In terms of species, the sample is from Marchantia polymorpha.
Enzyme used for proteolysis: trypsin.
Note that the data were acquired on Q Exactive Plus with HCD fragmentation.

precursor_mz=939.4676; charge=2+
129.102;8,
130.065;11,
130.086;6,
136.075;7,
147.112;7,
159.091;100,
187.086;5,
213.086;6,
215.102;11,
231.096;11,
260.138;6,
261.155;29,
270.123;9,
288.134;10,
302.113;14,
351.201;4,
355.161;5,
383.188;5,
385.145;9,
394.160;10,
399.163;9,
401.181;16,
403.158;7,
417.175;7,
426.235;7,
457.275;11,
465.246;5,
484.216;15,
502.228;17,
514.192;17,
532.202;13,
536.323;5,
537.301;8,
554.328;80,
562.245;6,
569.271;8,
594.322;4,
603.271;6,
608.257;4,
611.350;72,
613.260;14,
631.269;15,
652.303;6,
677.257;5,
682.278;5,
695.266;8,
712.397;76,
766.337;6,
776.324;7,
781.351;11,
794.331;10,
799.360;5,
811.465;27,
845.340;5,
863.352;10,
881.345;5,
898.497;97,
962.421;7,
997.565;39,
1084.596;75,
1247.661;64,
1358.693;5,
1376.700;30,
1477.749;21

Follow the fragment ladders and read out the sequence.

With a charge of 2+, the precursor at m/z 939.4676 amounts to 1876.921 Da as a neutral molecule.

Reading the y ions from the C-terminus, with water plus a proton (19.018) as the start:
y1 147.112: +128.094 = K
y2 261.155: +114.043 = N
y4 457.275: +196.120 = a mass that would fit P + V
y5 554.328: +97.053 = P
y6 611.350: +57.022 = G
y7 712.397: +101.047 = T
y8 811.465: +99.068 = V
y9 898.497: +87.032 = S
y10 997.565: +99.068 = V
y11 1084.596: +87.031 = S
y12 1247.661: +163.065 = Y
y13 1376.700: +129.039 = E
y14 1477.749: +101.049 = T
From the end of the y ladder to the whole peptide (MH+): 400.18 = an unassigned stretch

b series, N-terminal end first, starting from the mass of a proton (1.007):
b2 215.102: +214.095 = a mass that would fit D + V
b3 401.181: +186.079 = W
b4 502.228: +101.047 = T
b5 631.269: +129.041 = E
b6 794.331: +163.062 = Y

Putting the steps together: [214.095 Da]WTEYSVSVTGP[196.120 Da]NK. This is not a full sequence.

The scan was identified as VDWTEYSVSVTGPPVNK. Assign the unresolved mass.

VD weighs 214.095, for the gap of 214.095.
PV weighs 196.121, for the gap of 196.120.
Whole peptide: calculated 1876.921 Da, measured 1876.921.

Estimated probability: 99%
Interpreted peaks: 129.102 is y1-H2O | 130.086 is y1-NH3 | 136.075 is immonium Y | 147.112 is y1 | 159.091 is immonium W | 213.086 is TE-H2O internal | 215.102 is b2 | 231.096 is TE internal | 260.138 is WT-CO internal | 261.155 is y2 | 270.123 is WT-H2O internal | 288.134 is WT internal | 302.113 is DW internal | 351.201 is GPPV internal | 394.160 is TEY internal | 399.163 is WTE-H2O internal | 401.181 is b3 | 403.158 is DWT internal | 417.175 is WTE internal | 457.275 is y4 | 484.216 is b4-H2O | 502.228 is b4 | 532.202 is DWTE internal | 537.301 is y5-NH3 | 554.328 is y5 | 594.322 is y6-NH3 | 603.271 is a5 | 611.350 is y6 | 613.260 is b5-H2O | 631.269 is b5 | 712.397 is y7 | 766.337 is a6 | 776.324 is b6-H2O | 794.331 is b6 | 811.465 is y8 | 863.352 is b7-H2O | 898.497 is y9 | 962.421 is b8-H2O | 997.565 is y10 | 1084.596 is y11 | 1247.661 is y12 | 1358.693 is y13-H2O | 1376.700 is y13 | 1477.749 is y14